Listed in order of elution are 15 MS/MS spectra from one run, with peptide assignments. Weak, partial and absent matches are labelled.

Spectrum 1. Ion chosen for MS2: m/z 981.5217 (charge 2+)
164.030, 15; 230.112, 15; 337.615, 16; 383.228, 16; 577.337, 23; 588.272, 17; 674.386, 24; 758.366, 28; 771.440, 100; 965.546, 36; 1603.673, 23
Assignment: DVSAVSAGAPAAPPPPPPPAPV
Certainty: 90%
Modifications: none
Precursor mass error: +1.5 ppm
Cleavages seen: 6 of 21
Fragment matches: 383.228 = y4, 577.337 = y6, 674.386 = y7, 758.366 = b9, 771.440 = y8, 965.546 = y10

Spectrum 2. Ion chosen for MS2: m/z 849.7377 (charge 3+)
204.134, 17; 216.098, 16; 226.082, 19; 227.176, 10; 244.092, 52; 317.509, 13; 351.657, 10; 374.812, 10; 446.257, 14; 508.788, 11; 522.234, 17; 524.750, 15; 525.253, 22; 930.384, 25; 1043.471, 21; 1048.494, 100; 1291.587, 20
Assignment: NETGGGEGVEILVNEPFENDELGK with an M+1 precursor
Certainty: 90%
Modifications: none
Cleavages seen: 7 of 23
Fragment matches: 204.134 = y2, 216.098 = a2, 226.082 = b2-H2O, 227.176 = internal IL, 244.092 = b2, 446.257 = y4, 524.750 = y9++, 525.253 = y9++ 13C, 930.384 = b10, 1043.471 = b11, 1048.494 = y9, 1291.587 = y11

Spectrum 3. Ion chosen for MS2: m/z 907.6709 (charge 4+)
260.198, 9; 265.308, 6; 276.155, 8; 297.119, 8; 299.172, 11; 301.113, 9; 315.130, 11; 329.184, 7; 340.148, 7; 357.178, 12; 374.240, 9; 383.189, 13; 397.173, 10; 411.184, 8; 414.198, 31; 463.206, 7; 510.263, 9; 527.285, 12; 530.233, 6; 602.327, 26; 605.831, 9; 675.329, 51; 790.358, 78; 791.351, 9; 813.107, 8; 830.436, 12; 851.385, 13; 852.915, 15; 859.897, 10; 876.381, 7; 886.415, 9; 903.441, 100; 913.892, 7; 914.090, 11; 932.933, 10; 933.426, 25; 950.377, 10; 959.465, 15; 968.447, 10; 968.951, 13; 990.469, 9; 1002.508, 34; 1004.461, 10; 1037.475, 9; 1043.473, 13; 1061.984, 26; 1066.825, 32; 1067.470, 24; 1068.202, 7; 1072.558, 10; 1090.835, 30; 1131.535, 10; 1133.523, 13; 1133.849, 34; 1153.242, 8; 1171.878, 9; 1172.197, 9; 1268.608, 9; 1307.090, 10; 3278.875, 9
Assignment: LNEAAC[Carbamidomethyl]NLKIDDFDAAC[Carbamidomethyl]SAC[Carbamidomethyl]DKALELDNNNIK with an M+2 precursor
Certainty: 90%
Modifications: carbamidomethylation on C6, carbamidomethylation on C17 and carbamidomethylation on C20
Cleavages seen: 12 of 31
Fragment matches: 260.198 = y2, 297.119 = internal NEA-H2O, 315.130 = internal NEA, 329.184 = a3, 340.148 = b3-NH3, 357.178 = b3, 374.240 = y3, 411.184 = b4-NH3, 602.327 = y5, 830.436 = y7, 852.915 = y15++, 886.415 = b8, 914.090 = y24+++, 932.933 = y16++, 968.447 = y17++, 968.951 = y17++ 13C, 1066.825 = y28+++, 1072.558 = y9, 1133.523 = y30+++, 1133.849 = y30+++ 13C

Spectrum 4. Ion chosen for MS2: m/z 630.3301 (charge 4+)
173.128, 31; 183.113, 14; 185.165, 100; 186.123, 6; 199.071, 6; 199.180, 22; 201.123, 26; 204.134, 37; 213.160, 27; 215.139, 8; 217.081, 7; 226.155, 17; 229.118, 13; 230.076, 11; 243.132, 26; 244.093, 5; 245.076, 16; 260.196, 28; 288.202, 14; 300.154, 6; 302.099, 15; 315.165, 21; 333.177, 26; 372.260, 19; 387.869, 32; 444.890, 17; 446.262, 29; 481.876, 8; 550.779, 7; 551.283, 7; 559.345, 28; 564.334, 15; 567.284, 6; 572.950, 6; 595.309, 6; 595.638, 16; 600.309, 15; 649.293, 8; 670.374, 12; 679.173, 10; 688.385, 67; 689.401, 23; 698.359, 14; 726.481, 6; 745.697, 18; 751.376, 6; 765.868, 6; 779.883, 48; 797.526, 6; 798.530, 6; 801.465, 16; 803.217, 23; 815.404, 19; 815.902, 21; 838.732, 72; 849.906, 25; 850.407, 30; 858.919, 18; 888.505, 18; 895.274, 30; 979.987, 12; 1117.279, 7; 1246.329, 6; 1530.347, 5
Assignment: FRTEDKVSHVSTGGGASLELLEGK with an M+1 precursor
Certainty: 99%
Modifications: none
Cleavages seen: 12 of 23
Fragment matches: 186.123 = y2-H2O, 204.134 = y2, 300.154 = internal LEG, 315.165 = y3-H2O, 333.177 = y3, 446.262 = y4, 550.779 = b9++, 551.283 = b9++ 13C, 559.345 = y5, 572.950 = b17+++, 600.309 = b10++, 649.293 = b5, 670.374 = y6-H2O, 688.385 = y6, 751.376 = b14++, 779.883 = b15++, 801.465 = y7, 815.404 = b16++, 815.902 = b16++ 13C, 849.906 = b17-H2O++, 850.407 = b17-NH3++, 858.919 = b17++, 888.505 = y8, 979.987 = b19++

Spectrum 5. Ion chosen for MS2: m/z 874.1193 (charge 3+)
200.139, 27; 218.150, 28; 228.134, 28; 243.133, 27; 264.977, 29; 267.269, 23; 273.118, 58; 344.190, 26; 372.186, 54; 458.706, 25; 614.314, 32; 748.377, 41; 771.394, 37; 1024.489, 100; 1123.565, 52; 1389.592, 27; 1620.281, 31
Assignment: SGQVLEVN[Deamidated]GSKAVVQVFEGTSGIDAK
Certainty: 85%
Modifications: deamidation on N8
Precursor mass error: -1.2 ppm
Cleavages seen: 7 of 25
Fragment matches: 200.139 = y2-H2O, 218.150 = y2, 228.134 = internal QV, 243.133 = internal LE, 273.118 = b3, 344.190 = a4, 372.186 = b4, 614.314 = b6, 748.377 = y8, 1024.489 = y10, 1123.565 = y11

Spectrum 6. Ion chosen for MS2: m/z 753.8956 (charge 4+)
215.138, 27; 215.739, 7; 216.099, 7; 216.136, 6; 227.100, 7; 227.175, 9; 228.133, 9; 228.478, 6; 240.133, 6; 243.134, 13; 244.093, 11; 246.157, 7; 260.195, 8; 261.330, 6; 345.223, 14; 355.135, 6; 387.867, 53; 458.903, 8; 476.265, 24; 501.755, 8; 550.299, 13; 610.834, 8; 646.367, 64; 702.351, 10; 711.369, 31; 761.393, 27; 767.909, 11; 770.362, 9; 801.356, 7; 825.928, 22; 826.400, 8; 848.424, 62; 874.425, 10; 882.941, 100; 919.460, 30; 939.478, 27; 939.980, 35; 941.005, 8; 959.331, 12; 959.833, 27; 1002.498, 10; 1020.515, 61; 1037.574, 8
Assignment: IISKIENHEGVSNIDDIITASDGIMVAR with an M+2 precursor
Certainty: 99%
Modifications: none
Cleavages seen: 14 of 27
Fragment matches: 215.138 = internal IT, 216.099 = internal EN-CO, 227.175 = b2, 228.133 = internal NI, 243.134 = internal IE, 244.093 = internal EN, 246.157 = y2, 345.223 = y3, 476.265 = y4, 501.755 = y10-H2O++, 610.834 = b11++, 646.367 = y6, 711.369 = b13++, 761.393 = y7, 767.909 = b14++, 848.424 = y8, 874.425 = b16-NH3++, 882.941 = b16++, 919.460 = y9, 939.478 = b17++, 939.980 = b17++ 13C, 1002.498 = y10-H2O, 1020.515 = y10

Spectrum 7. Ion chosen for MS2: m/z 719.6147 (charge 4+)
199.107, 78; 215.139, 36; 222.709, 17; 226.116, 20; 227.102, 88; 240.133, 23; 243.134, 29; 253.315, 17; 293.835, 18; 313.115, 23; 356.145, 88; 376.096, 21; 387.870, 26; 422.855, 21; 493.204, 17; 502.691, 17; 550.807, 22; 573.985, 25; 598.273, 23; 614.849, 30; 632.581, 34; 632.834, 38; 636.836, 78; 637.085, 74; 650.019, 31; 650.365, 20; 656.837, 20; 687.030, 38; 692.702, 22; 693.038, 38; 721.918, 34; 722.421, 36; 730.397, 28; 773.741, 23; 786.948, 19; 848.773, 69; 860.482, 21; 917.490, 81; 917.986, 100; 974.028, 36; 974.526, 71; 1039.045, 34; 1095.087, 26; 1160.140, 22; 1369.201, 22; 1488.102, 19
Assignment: ESNPEEIEIDFETLKPSTLRELER with an M+1 precursor
Certainty: 90%
Modifications: none
Cleavages seen: 8 of 23
Fragment matches: 313.115 = b3-H2O, 356.145 = internal PEE, 550.807 = y9++, 598.273 = internal PEEIE, 614.849 = y10++, 636.836 = y21++++, 637.085 = y21++++ 13C, 692.702 = y17+++, 693.038 = y17+++ 13C, 721.918 = y12++, 722.421 = y12++ 13C, 730.397 = y18+++, 848.773 = y21+++, 917.490 = y15++, 917.986 = y15++ 13C, 974.028 = y16++, 974.526 = y16++ 13C, 1095.087 = y18++

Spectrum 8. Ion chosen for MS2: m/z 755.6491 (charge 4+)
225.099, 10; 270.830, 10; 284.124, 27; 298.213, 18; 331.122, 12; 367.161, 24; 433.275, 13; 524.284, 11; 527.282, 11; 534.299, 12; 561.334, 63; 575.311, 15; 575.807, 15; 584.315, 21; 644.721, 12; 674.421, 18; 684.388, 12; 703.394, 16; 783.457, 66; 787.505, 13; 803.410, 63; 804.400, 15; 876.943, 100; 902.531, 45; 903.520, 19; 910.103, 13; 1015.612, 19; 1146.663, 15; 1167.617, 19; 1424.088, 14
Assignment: ALLEKEVPADTVFSQDEMIDIIGATKGK with an M+1 precursor
Certainty: 90%
Modifications: none
Cleavages seen: 13 of 27
Fragment matches: 284.124 = internal PAD, 298.213 = b3, 331.122 = internal SQD, 433.275 = y4, 561.334 = y6, 575.311 = b11-H2O++, 575.807 = b11-NH3++, 584.315 = b11++, 674.421 = y7, 684.388 = b6, 783.457 = b7, 787.505 = y8, 803.410 = y15++, 876.943 = y16++, 902.531 = y9, 1015.612 = y10, 1146.663 = y11, 1167.617 = b11

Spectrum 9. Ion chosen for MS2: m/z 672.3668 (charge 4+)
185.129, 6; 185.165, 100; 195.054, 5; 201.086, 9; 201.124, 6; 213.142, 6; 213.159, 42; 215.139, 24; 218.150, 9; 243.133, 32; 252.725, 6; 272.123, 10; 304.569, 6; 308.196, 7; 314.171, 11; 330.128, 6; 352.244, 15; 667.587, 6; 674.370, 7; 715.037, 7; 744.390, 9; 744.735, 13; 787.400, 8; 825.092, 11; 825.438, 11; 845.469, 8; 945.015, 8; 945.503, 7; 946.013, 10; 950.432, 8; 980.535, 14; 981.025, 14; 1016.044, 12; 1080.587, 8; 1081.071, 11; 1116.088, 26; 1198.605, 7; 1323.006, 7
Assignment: VILEAEAAAEAIRVKGEAEAFAVEAK with an M+1 precursor
Certainty: 90%
Modifications: none
Cleavages seen: 8 of 25
Fragment matches: 185.129 = internal AI, 185.165 = a2, 201.086 = internal EA, 201.124 = y2-NH3, 213.159 = b2, 215.139 = internal LE-CO, 218.150 = y2, 243.133 = internal LE, 272.123 = internal AEA, 314.171 = internal LEA, 330.128 = internal EAE, 744.390 = y22+++, 787.400 = y23+++, 825.092 = y24+++, 945.015 = y18++, 980.535 = y19++, 1016.044 = y20++, 1080.587 = y21++, 1116.088 = y22++

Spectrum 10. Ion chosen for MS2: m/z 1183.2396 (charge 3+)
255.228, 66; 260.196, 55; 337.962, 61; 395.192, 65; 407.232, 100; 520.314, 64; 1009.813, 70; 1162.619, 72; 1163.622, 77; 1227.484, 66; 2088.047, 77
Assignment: NNTETLQQVLSELEPDVEESETANELNIM[Oxidation]LK with an M+1 precursor
Certainty: 60%
Fragment matches: 260.196 = y2, 407.232 = y3, 520.314 = y4, 1162.619 = y10, 1163.622 = y10 13C

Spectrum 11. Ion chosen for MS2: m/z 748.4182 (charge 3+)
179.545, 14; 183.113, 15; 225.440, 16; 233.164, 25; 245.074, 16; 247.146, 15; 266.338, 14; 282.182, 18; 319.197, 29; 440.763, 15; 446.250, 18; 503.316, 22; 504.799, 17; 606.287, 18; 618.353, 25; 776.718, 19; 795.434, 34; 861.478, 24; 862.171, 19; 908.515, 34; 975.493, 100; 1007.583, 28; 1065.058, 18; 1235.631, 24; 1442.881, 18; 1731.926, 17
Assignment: LAKENAPAIVFIDEIDAIATK with an M+1 precursor
Certainty: 90%
Modifications: none
Cleavages seen: 8 of 20
Fragment matches: 245.074 = internal DE, 282.182 = internal PAI, 319.197 = y3, 446.250 = b9-NH3++, 503.316 = y5, 618.353 = y6, 795.434 = b8, 908.515 = b9, 975.493 = y9, 1007.583 = b10, 1065.058 = y20++, 1235.631 = y11

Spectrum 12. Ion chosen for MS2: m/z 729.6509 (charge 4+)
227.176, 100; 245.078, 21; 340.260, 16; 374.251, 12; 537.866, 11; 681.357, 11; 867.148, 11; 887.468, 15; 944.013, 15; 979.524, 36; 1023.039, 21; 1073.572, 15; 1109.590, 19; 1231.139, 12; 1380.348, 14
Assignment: ILLLDEATSALDTESEKIVQAALDKAR with an M+2 precursor
Certainty: 90%
Modifications: none
Cleavages seen: 9 of 26
Fragment matches: 227.176 = b2, 245.078 = internal DE, 340.260 = b3, 374.251 = y3, 887.468 = y16++, 944.013 = y17++, 979.524 = y18++, 1023.039 = y19++, 1073.572 = y20++, 1231.139 = y23++

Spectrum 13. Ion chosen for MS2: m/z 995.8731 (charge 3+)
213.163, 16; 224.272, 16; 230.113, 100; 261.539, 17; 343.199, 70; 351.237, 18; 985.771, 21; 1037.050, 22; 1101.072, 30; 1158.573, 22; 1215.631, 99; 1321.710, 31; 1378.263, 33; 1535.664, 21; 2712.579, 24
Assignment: TQILVLDEATAAVDLETDDLIQATIRR with an M+2 precursor
Certainty: 60%
Fragment matches: 230.113 = b2, 343.199 = b3, 1101.072 = y20++, 1158.573 = y21++

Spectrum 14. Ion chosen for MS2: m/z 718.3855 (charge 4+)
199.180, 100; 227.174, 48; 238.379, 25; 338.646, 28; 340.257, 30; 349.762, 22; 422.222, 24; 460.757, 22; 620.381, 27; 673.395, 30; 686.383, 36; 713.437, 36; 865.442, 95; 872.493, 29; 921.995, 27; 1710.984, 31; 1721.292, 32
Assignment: ILLLDEATSALDNESEAIVQAALDKAR with an M+1 precursor
Certainty: 90%
Modifications: none
Cleavages seen: 7 of 26
Fragment matches: 199.180 = a2, 227.174 = b2, 340.257 = b3, 673.395 = y6, 686.383 = y13++, 865.442 = y16++, 872.493 = y8, 921.995 = y17++

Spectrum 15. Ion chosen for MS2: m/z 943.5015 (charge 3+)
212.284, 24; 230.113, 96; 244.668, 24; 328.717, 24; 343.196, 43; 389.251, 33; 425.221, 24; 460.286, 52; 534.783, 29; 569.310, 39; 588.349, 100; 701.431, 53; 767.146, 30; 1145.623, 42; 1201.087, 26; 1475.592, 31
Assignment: TQILVLDEATAAVDLETDDLIQATIR with an M+1 precursor
Certainty: 90%
Modifications: none
Cleavages seen: 7 of 25
Fragment matches: 230.113 = b2, 343.196 = b3, 389.251 = y3, 460.286 = y4, 588.349 = y5, 701.431 = y6, 1145.623 = y10

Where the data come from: The sample material stems from Trichoplax sp. H2. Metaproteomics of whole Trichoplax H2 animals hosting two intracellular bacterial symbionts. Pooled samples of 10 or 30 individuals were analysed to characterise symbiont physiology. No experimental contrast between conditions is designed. Experimental condition: material: whole animals. For digestion, trypsin was used. Instrument: Q Exactive; fragmentation: HCD.